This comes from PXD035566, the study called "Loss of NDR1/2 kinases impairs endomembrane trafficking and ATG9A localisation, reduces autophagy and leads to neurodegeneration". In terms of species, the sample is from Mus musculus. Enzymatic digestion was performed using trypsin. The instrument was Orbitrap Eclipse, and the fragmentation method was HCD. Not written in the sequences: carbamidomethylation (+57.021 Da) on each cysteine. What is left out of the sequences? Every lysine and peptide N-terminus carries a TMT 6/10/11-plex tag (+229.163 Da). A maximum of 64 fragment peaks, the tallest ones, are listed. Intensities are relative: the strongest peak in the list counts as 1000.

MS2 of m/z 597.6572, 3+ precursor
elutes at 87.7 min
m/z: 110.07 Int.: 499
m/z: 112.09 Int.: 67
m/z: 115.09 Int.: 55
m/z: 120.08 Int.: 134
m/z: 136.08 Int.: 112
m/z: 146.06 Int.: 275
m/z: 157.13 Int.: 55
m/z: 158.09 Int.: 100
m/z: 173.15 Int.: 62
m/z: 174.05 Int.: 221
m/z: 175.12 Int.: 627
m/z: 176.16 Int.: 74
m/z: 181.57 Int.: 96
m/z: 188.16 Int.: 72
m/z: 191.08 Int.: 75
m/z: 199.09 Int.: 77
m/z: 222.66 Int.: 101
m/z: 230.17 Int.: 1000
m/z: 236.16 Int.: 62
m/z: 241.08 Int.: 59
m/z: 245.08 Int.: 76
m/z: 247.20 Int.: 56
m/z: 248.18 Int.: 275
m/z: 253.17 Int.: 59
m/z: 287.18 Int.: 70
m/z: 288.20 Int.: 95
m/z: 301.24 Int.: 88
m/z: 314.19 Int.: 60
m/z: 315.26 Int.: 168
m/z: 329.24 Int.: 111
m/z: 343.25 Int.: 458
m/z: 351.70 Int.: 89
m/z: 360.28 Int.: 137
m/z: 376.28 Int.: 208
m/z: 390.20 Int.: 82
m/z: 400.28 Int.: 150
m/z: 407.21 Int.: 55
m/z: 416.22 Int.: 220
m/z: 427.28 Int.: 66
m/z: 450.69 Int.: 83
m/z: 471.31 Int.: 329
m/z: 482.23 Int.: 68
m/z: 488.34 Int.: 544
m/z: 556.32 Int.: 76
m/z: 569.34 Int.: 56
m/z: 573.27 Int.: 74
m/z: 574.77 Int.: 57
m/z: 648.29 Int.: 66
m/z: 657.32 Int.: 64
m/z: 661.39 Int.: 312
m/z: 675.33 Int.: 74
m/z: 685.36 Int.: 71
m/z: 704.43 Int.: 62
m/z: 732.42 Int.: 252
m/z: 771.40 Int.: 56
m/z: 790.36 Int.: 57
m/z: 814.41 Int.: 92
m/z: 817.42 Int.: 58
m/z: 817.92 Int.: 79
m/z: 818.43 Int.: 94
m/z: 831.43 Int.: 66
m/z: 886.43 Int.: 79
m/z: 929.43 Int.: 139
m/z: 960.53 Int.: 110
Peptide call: LQW[Trp->Kynurenin]AIDEEELRR (90%)
Molecular formula: C75[13C]4H128N21[15N]O25
Calculated monoisotopic mass: 1789.9526 Da
Bond coverage: 9 of 11
Protein: PH and SEC7 domain-containing protein 1 (Psd, Q5DTT2)
Position in protein: 708-719
Taxon: Mus musculus
Matched peaks: 112.09 Imm-R-17, 158.09 y1-17, 175.12 y1, 222.66 y3^2, 230.17 cleaved tag, 287.18 y4^2, 314.19 y2-17, 315.26 a1, 343.25 b1, 351.70 y5^2, 407.21 y6-18^2, 416.22 y6^2, 427.28 y3-17, 471.31 b2, 556.32 y4-17, 661.39 b3, 685.36 y5-17, 704.43 a4, 732.42 b4, 814.41 y6-17, 831.43 y6, 929.43 y7-17, 960.53 b6